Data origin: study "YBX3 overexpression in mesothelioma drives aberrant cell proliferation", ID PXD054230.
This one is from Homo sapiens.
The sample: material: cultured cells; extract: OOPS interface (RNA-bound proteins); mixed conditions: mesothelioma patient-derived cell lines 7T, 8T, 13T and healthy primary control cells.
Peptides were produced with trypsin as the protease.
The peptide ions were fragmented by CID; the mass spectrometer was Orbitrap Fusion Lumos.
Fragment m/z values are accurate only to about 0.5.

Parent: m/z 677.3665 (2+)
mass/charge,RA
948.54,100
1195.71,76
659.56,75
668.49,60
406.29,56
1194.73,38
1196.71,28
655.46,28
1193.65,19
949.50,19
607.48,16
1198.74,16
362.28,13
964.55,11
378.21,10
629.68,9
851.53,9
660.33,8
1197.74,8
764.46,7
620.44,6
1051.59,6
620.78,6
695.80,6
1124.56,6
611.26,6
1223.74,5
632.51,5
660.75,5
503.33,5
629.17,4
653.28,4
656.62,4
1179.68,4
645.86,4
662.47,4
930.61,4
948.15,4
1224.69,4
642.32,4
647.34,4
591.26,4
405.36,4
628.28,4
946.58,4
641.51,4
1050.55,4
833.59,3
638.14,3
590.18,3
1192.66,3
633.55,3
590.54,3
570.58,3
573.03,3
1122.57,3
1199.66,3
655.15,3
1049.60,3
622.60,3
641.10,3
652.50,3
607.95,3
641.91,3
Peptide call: [TMTpro]-TPSSSSLSQR
Match probability: 99%
Molecular formula: C49[13C]7H97N15[15N]2O21
Theoretical neutral mass: 1352.7220 Da
Bonds covered: 4 of 9
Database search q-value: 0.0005
Source protein: Rac GTPase-activating protein 1 (RACGAP1, Q9H0H5)
Residues: 588-597
Taxon: Homo sapiens
Neutral mass: 1352.718 Da
Order not shown by the fragments: P2-L7
Fragment ions: y9+ (948.54), b1+ (406.29), b7+ (964.55), b8+ (1051.59), b9+ (1179.68), y9-H2O+ (930.61), b4-H2O+ (659.56), b7-H2O+ (946.58), a1+ (378.21), b6+ or y8+ (851.53), precursor-H2O++ (668.49), y9+ iso1 (949.50)